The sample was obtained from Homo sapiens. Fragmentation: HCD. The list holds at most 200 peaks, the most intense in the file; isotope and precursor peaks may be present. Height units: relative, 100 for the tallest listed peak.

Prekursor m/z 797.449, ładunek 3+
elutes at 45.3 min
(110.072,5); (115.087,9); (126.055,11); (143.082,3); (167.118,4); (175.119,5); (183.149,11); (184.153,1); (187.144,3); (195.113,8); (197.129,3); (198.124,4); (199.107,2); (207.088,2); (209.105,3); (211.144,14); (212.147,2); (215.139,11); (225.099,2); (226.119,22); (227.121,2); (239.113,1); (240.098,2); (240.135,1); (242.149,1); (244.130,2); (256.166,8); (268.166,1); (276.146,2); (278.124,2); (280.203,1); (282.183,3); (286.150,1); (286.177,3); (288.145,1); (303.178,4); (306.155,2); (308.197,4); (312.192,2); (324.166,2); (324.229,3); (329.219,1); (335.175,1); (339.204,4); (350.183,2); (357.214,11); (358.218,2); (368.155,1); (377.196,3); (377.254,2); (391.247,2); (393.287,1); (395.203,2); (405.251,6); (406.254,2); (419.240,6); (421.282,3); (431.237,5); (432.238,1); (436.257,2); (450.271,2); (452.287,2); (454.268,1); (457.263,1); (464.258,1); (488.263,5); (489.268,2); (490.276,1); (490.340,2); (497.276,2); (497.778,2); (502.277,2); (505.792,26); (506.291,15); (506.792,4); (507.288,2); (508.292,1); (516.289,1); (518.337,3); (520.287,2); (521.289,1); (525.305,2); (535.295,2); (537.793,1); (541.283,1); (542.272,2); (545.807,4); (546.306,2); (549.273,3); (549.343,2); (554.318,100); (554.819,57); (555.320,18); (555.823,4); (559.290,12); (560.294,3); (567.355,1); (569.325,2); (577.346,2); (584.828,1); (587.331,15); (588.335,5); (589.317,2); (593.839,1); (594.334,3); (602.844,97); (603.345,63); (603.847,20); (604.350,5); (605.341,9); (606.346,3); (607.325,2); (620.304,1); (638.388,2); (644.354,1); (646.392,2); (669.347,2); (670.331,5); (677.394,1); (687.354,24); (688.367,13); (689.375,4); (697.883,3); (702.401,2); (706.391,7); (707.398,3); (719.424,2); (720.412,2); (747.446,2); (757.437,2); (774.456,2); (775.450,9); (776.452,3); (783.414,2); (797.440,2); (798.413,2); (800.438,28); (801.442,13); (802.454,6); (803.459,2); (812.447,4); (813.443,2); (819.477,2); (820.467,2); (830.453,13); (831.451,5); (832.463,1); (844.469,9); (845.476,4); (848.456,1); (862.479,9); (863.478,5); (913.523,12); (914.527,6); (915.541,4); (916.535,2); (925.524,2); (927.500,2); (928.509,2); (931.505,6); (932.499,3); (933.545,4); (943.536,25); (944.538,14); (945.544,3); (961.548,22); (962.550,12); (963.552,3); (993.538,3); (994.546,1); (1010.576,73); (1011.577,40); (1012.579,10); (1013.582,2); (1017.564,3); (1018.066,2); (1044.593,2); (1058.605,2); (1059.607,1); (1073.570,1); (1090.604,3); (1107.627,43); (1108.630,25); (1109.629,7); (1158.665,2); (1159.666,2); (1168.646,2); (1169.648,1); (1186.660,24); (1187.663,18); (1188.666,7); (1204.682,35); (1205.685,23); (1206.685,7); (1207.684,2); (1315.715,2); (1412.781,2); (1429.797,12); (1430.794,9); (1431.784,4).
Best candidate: AAITPIAHSVPQPPPLLQQQQR 99%
PTMs: none
Formula: C107H176N32O30
Calculated monoisotopic mass: 2389.3230 Da
Matched intensity: 86%
Bond coverage: 20 of 21
Species: Homo sapiens
Explained peaks: imm(H) (110.072), a(2) (115.087), b(2) (143.082), int PP-CO (167.118), y(1) (175.119), int PI-CO (183.149), int PI-CO 13C (184.153), int IT-CO (187.144), int PP (195.113), int VP (197.129), int PQ-CO (198.124), int TP (199.107), int HS-H2O (207.088), int AH (209.105), int PI (211.144), int PI 13C (212.147), int IT (215.139), int HS (225.099), int PQ (226.119), int PQ 13C (227.121), int LQ (242.149), b(3) (256.166), int AIT-H2O (268.166), int PIA (282.183), y(2)-NH3 (286.150), int AIT (286.177), y(2) (303.178), int HSV-H2O (306.155), int PPL (308.197), int ITP (312.192), int HSV (324.166), int PLL (324.229), a(4) (329.219), b(4)-H2O (339.204), b(4) (357.214), b(4) 13C (358.218), int AHSV (395.203), int PPPL (405.251), int PPPL 13C (406.254), int PIAH (419.240), int PPLL (421.282), y(3) (431.237), y(3) 13C (432.238), b(5)-H2O (436.257), int PLLQ (452.287), b(5) (454.268), y(7)^2+ (457.263), y(8)-NH3^2+ (497.276), y(8)-NH3^2+ 13C (497.778), y(8)^2+ (505.792), y(8)^2+ 13C (506.291), y(8)^2+ 13C2 (506.792), int PPPLL (518.337), y(4)-H2O (541.283), y(4)-NH3 (542.272), y(9)-NH3^2+ (545.807), y(9)-NH3^2+ 13C (546.306), b(6)-H2O (549.343), y(9)^2+ (554.318), y(9)^2+ 13C (554.819), y(9)^2+ 13C2 (555.320), y(9)^2+ 13C3 (555.823), y(4) (559.290), y(4) 13C (560.294), b(6) (567.355), b(12)-H2O^2+ (584.828), b(12)^2+ (593.839), y(10)-NH3^2+ (594.334), y(10)^2+ (602.844), y(10)^2+ 13C (603.345), y(10)^2+ 13C2 (603.847), y(10)^2+ 13C3 (604.350), int PIAHSV (605.341), int PIAHSV 13C (606.346), b(7) (638.388), int PPPLLQ (646.392), y(5)-NH3 (670.331), int PPLLQQ (677.394), y(5) (687.354), b(8)-H2O (757.437), b(8) (775.450), b(8) 13C (776.452), y(6)-NH3 (783.414), y(6) (800.438), y(6) 13C (801.442), b(9)-H2O (844.469), b(9)-H2O 13C (845.476), b(9) (862.479), b(9) 13C (863.478), y(7) (913.523), y(7) 13C (914.527), b(10)-H2O (943.536), b(10)-H2O 13C (944.538), b(10)-H2O 13C2 (945.544), b(10) (961.548), b(10) 13C (962.550), b(10) 13C2 (963.552), y(8) (1010.576), y(8) 13C (1011.577), y(8) 13C2 (1012.579), y(8) 13C3 (1013.582), y(18)^2+ (1017.564), y(18)^2+ 13C (1018.066), b(20)^2+ (1044.593), b(11) (1058.605), b(11) 13C (1059.607), y(9)-NH3 (1090.604), y(9) (1107.627), y(9) 13C (1108.630), y(9) 13C2 (1109.629), a(12) (1158.665), a(12) 13C (1159.666), b(12)-H2O (1168.646), b(12)-H2O 13C (1169.648), b(12) (1186.660), b(12) 13C (1187.663), b(12) 13C2 (1188.666), y(10) (1204.682), y(10) 13C (1205.685), y(10) 13C2 (1206.685), y(10) 13C3 (1207.684), y(11)-NH3 (1315.715), y(12) (1429.797), y(12) 13C (1430.794)